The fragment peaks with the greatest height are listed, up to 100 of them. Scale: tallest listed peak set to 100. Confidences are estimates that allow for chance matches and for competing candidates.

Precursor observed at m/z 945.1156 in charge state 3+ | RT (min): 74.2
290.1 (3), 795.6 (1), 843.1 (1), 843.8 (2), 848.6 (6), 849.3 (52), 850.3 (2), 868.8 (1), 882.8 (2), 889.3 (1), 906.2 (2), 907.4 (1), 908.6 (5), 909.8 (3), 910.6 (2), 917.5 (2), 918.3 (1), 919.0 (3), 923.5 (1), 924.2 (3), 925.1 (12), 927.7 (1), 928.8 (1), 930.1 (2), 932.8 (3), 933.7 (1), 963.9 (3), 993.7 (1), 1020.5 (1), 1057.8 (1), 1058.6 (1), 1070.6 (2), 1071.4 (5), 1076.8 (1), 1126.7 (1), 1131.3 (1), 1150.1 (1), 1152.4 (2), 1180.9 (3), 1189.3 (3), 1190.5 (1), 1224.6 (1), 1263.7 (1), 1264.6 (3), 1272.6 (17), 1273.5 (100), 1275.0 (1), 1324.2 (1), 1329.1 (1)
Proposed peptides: {"(cam)-MTPSGYTLDQC(cam)IQTGVDNPGHPFIK": 0.30, "M(cam)TPSGYTLDQC(cam)IQTGVDNPGHPFIK": 0.05}
Positional isomers that this scan does not fully resolve.
Precursor neutral mass: 2832.325 Da
Fragment assignments, assuming the first: 963.9 = y17^2, 1272.6 = y23^2, 882.8 = y24^3, 290.1 = b2, 908.6 = b8

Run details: The sample was sourced from Mus musculus. The digestion used trypsin. The fragmentation method was CID, and the measurements were made on LTQ Orbitrap Elite. MS2 resolution: low (0.5 m/z tolerance).